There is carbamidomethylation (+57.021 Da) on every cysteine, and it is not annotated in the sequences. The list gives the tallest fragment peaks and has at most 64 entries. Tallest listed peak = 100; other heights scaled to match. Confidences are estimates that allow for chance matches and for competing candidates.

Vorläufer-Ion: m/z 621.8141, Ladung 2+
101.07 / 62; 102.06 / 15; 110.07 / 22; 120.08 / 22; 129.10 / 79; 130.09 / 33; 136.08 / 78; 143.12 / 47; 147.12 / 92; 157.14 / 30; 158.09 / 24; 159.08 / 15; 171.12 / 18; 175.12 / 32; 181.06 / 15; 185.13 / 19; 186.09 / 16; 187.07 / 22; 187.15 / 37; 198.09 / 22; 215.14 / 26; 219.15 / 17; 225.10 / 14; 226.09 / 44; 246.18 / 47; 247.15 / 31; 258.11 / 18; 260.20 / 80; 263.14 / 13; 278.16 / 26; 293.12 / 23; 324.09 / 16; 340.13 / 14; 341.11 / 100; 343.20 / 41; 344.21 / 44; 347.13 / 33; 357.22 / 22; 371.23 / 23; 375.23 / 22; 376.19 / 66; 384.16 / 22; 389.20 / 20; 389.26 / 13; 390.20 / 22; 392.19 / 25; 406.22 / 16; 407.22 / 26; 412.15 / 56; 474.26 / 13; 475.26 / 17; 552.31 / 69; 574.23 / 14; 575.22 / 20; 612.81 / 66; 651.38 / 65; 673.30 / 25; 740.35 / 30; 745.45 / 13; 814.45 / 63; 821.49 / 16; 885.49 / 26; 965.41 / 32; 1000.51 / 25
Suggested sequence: QNDAYVYEIK
Chance of being right: 99%
PTMs: none
Formula: C56H83N13O19
Calculated monoisotopic mass: 1241.5928 Da
Precursor error: +16.7 ppm
Intensity explained: 56%
Cleavages seen: 7 of 9
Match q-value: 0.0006
From protein: Lipoprotein (CNY62_09965, A0A1D2LFS4)
Protein's organism: Brochothrix thermosphacta
Observed mass: 1241.614 Da
Stretches of unproven order: Q1-N2, Y7-E8
Matched peaks: y(1) 147.12; y(2) 260.20; y(4) 552.31; y(5) 651.38; y(6) 814.45; y(7) 885.49; y(8) 1000.51; y(1)-H2O 129.10; y(1)-NH3 130.09; y(3)-H2O 371.23; b(2)-H2O 225.10; b(2)-NH3 226.09; b(3)-H2O 340.13; b(3)-NH3 341.11; b(4)-NH3 412.15; b(5)-H2O 574.23; b(5)-NH3 575.22; b(6)-H2O 673.30; b(8)-H2O 965.41; a(1) 101.07; parent-H2O++ 612.81; DA-CO internal 159.08; DA internal 187.07; YV internal 263.14; YE internal 293.12; VYE internal 392.19; imm E 102.06; imm Y 136.08

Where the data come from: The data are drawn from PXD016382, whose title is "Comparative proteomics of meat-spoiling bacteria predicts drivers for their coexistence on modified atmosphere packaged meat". Sample details: material: bacterial cells; medium: meat simulation medium; time: exponential growth phase. The proteins had been digested by trypsin. Instrument: Q Exactive HF-X; fragmentation: HCD.